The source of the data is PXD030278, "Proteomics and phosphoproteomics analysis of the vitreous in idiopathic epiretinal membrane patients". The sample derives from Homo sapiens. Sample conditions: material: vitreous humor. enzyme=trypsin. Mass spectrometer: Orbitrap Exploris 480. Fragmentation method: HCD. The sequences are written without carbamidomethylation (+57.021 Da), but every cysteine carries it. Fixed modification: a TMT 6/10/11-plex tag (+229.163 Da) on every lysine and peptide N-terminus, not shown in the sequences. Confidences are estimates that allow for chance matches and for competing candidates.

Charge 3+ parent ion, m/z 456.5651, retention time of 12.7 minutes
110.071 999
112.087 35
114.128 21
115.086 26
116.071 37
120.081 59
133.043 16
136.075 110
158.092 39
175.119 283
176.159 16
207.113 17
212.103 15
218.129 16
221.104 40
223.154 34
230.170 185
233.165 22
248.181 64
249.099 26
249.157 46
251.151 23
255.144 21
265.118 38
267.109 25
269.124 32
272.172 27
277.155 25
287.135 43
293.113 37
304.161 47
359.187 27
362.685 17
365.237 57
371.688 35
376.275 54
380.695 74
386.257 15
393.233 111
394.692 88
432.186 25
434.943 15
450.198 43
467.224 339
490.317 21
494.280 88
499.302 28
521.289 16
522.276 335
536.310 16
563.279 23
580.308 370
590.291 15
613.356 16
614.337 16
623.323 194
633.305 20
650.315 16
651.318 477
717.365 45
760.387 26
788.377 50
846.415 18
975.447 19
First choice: YEEHLYER [very high, 99%]
PTMs: only the fixed ones | Theoretical neutral mass: 1366.6720 Da | Cleavages seen: 7 of 7 | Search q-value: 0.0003 | Protein: Glutathione S-transferase class-mu 26 kDa isozyme (P08515) | Location: 28-35 | Neutral mass: 1366.673 Da | Order taken from the database: none
Identified fragments:
* 110.071 = H immonium
* 112.087 = R-NH3 immonium
* 136.075 = Y immonium
* 158.092 = y1-NH3
* 175.119 = y1
* 223.154 = internal-HL-CO
* 230.170 = tag ion
* 249.099 = internal-EH-H2O
* 249.157 = internal-LY-CO
* 251.151 = internal-HL
* 265.118 = internal-YE-CO
* 267.109 = internal-EH
* 277.155 = internal-LY
* 287.135 = y2-NH3
* 293.113 = internal-YE
* 304.161 = y2
* 359.187 = y5²⁺
* 365.237 = a1
* 393.233 = b1
* 394.692 = b4²⁺
* 450.198 = y3-NH3
* 467.224 = y3
* 494.280 = a2
* 522.276 = b2
* 563.279 = y4-NH3
* 580.308 = y4
* 623.323 = a3
* 633.305 = b3-H2O
* 651.318 = b3
* 717.365 = y5
* 760.387 = a4
* 788.377 = b4
* 846.415 = y6
* 975.447 = y7